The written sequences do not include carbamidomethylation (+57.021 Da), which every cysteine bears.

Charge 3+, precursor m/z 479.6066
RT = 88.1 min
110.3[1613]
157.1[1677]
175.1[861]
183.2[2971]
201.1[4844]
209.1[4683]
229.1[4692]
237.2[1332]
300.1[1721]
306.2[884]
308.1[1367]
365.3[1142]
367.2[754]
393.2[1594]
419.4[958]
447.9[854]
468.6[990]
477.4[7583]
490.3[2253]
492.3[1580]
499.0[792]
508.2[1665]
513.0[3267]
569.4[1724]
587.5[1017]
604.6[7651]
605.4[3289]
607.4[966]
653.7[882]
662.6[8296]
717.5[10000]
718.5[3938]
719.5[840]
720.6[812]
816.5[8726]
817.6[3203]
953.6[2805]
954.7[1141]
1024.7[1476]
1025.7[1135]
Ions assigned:
175.1 → y1
306.2 → y2
419.4 → y3
490.3 → y4
717.5 → y6
816.5 → y7
953.6 → y8
477.4 → y8^2
1024.7 → y9
513.0 → y9^2
569.4 → y10^2
662.6 → y12^2
229.1 → b2
300.1 → b3
157.1 → y1-H2O
587.5 → y5-NH3
201.1 → a2
604.6 → y5 or y11^2
110.3 → Imm-H
718.5 → y6+i
817.6 → y7+i
954.7 → y8+i
1025.7 → y9+i
Proposed peptide: LDALAHVLNALMR [high]
Modified residues: none; Elemental formula: C63H109N19O17S; Theoretical neutral mass: 1435.7970 Da; Error: +0.7 ppm; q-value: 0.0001; Residues whose order the peaks leave open: L8-N9

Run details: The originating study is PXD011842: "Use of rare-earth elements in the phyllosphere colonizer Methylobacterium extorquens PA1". Species sampled: Methylorubrum extorquens PA1. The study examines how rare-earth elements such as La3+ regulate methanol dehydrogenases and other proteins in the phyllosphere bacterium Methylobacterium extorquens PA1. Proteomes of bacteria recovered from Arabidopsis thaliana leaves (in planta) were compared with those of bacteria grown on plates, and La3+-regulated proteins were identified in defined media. Recorded for this sample: strain: PA1; material: bacterial cells. Digested with trypsin. Mass spectrometer: Orbitrap Fusion. Fragmentation method: HCD. Fragments were measured at unit resolution, so match them within 0.5 m/z.